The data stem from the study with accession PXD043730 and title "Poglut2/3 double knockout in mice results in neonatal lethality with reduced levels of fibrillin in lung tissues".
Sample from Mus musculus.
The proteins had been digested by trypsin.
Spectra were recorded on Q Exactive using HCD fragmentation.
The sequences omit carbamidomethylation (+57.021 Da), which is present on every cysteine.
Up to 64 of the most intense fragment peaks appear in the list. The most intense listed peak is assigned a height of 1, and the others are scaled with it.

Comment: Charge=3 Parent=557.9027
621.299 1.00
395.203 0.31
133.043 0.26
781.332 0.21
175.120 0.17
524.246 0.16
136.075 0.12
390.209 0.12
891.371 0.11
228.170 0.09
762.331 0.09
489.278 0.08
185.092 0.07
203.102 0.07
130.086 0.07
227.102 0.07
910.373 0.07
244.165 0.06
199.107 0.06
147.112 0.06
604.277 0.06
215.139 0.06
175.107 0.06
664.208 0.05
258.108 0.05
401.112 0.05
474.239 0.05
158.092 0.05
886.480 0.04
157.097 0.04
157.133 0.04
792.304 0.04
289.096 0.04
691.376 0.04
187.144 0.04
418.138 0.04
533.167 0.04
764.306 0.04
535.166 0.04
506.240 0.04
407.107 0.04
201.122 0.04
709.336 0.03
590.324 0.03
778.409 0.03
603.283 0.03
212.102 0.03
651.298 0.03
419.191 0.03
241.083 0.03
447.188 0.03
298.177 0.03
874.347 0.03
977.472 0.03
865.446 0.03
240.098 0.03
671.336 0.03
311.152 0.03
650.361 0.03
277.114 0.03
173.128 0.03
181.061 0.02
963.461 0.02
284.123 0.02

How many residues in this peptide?
Residue count: 13.

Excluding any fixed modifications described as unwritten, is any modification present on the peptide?
Nope.

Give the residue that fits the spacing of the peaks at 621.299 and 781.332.
That is a gap of 160.033, so it matches cysteine (C) with carbamidomethylation (residue mass 160.031).

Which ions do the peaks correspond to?
  133.043 Imm-C(cam)
  136.075 Imm-Y
  158.092 y1-NH3
  175.120 y1
  199.107 internal-PE-CO
  227.102 internal-PE
  228.170 b2
  240.098 internal-QE-H2O
  258.108 internal-QE
  284.123 internal-PEG
  289.096 internal-CQ
  311.152 y5++
  395.203 y3
  407.107 internal-MDC
  418.138 internal-CQE
  447.188 internal-PEGY
  474.239 b4
  506.240 y4-H2O
  524.246 y4
  533.167 internal-DCQE
  535.166 internal-MDCQ
  603.283 y5-H2O
  604.277 y5-NH3
  621.299 y5
  762.331 b6
  764.306 y6-NH3
  781.332 y6
  874.347 b7-NH3
  891.371 b7
  910.373 y7

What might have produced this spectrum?
VKMDCQECPEGYR (confident, 99%)

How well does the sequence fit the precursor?
Computed m/z 557.9023, giving +0.7 ppm error.

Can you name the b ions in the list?
b2, b4, b6 and b7.

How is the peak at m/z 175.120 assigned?
m/z 175.120 = y1; the last residue (R), charge 1+.

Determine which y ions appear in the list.
y1, y3, y4, y5, y6 and y7.